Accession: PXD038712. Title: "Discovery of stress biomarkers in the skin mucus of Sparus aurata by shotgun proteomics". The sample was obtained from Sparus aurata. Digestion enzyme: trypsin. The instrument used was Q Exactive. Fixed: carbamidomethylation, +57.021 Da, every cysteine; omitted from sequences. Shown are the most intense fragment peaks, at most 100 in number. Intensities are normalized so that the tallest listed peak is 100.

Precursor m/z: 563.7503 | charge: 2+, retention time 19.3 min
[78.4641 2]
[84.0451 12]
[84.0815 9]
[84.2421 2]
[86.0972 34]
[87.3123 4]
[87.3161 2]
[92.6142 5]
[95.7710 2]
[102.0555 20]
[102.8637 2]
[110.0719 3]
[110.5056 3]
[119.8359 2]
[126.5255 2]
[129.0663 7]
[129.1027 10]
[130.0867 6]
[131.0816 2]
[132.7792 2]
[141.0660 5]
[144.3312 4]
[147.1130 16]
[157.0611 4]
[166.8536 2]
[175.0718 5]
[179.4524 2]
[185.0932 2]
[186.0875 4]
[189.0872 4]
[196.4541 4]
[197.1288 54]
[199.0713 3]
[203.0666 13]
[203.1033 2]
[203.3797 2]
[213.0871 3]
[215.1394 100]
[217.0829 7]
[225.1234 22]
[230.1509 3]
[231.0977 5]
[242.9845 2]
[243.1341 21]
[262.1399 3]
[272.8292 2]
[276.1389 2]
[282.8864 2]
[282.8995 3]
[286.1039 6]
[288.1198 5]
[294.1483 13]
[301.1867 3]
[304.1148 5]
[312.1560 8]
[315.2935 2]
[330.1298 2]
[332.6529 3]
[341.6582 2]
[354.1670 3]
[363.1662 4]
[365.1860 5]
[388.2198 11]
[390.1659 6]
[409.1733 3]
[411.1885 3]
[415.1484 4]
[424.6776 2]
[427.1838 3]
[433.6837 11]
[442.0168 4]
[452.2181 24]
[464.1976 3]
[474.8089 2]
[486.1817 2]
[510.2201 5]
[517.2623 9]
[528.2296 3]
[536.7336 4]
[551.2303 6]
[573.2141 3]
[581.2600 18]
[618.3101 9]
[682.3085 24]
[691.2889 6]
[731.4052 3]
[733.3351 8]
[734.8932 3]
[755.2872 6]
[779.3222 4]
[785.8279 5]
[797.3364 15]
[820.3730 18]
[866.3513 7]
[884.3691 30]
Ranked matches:
- ELSDTESAM[+15.9949]K (confidence 99%)
Molecular formula: C44H75N11O21S
Calculated monoisotopic mass: 1125.4860 Da
Mass error: +0.1 ppm
Bond coverage: 8 of 9
Protein match: Multifunctional protein CAD (CAD, A0A671UBA5)
Location: 1080-1089
Observed mass: 1125.486 Da
Residues the ladder does not order: E1-L2
Fragment assignments:
y1 +K 147.1130
y2 +M[+15.9949] 294.1483
y3 +A 365.1860
y4 +S 452.2181
y5 +E 581.2600
y6 +T 682.3085
y6++ 341.6582
y7 +D 797.3364
y8 +S 884.3691
b2 +EL 243.1341
y1-H2O 129.1027
y1-NH3 130.0867
y2-CH4SO 230.1509
y2-H2O 276.1389
y3-CH4SO 301.1867
y4-CH4SO 388.2198
y5-CH4SO 517.2623
y6-CH4SO 618.3101
y6-H2O++ 332.6529
y7-CH4SO 733.3351
y7-H2O 779.3222
y7-H2O++ 390.1659
y8-CH4SO 820.3730
y8-H2O 866.3513
y8-H2O++ 433.6837
b2-H2O 225.1234
b3-H2O 312.1560
b4-H2O 427.1838
b5-H2O 528.2296
a1 102.0555
a2 215.1394
int SD-CO 175.0718
int DT-CO 189.0872
int DT-H2O 199.0713
int SD 203.0666
int TE-CO 203.1033
int TE-H2O 213.0871
int DT 217.0829
int TE 231.0977
int SDT-H2O 286.1039
int ESA 288.1198
int SDT 304.1148
E-H2O immonium 84.0451
K-NH3 immonium 84.0815
L/I immonium 86.0972